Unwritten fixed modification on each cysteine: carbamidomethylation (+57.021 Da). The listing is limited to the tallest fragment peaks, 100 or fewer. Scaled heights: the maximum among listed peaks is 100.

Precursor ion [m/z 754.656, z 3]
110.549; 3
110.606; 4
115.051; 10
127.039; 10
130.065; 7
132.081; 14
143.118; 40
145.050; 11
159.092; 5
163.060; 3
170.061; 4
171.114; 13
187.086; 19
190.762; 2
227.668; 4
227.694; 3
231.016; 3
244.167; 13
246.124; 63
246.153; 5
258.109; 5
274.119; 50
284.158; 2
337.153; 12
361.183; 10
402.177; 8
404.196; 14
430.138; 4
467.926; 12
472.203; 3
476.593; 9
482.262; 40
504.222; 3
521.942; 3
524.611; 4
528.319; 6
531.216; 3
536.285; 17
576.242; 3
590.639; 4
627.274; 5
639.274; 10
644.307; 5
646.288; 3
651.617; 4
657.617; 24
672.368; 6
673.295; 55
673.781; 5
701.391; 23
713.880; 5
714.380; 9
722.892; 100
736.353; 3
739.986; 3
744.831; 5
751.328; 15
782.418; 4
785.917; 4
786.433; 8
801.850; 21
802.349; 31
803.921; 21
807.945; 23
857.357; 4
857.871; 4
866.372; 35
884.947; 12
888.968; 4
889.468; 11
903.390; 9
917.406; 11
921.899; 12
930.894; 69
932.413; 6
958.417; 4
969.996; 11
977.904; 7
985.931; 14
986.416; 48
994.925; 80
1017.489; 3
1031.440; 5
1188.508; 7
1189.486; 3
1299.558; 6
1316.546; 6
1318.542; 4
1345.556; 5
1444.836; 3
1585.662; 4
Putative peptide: SWQEETRPGCGATEPGDCPK, 0.99
Elemental formula: C92H140N28O35S2 | Bonds covered: 13 of 19 | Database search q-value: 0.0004 | Neutral mass: 2260.946 Da | Termini: one end was not made by the enzyme
Fragment matches: {"y2 +PK": 244.167, "y3 +C": 404.196, "y5 +GD": 576.242, "y6 +P": 673.295, "y6²⁺": 337.153, "y7 +E": 802.349, "y8 +T": 903.390, "y10 +GA": 1031.440, "y13 +PGC": 1345.556, "y14²⁺ +R": 751.328, "y15²⁺ +T": 801.850, "y16²⁺ +E": 866.372, "y17²⁺ +E": 930.894, "y18²⁺ +Q": 994.925, "b2 +SW": 274.119, "b3 +Q": 402.177, "b4 +E": 531.216, "b7 +ETR": 917.406, "y15-NH3": 1585.662, "y16-H2O²⁺": 857.357, "y16-NH3²⁺": 857.871, "y17-H2O²⁺": 921.899, "y18-H2O²⁺": 985.931, "y18-NH3²⁺": 986.416, "a2": 246.124, "int QE": 258.109, "int PGDC": 430.138, "immonium W": 159.092}

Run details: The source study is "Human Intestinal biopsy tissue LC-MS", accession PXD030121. Taxon: Homo sapiens. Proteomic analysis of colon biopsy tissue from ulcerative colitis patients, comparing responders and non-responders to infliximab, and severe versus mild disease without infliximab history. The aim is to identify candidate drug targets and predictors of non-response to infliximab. Conditions of this sample: material: colon biopsy tissue; clinical group: severe ulcerative colitis; treatment: none (no infliximab history). Proteins were proteolysed with trypsin. Fragmentation by HCD; spectra measured on Orbitrap Exploris 480.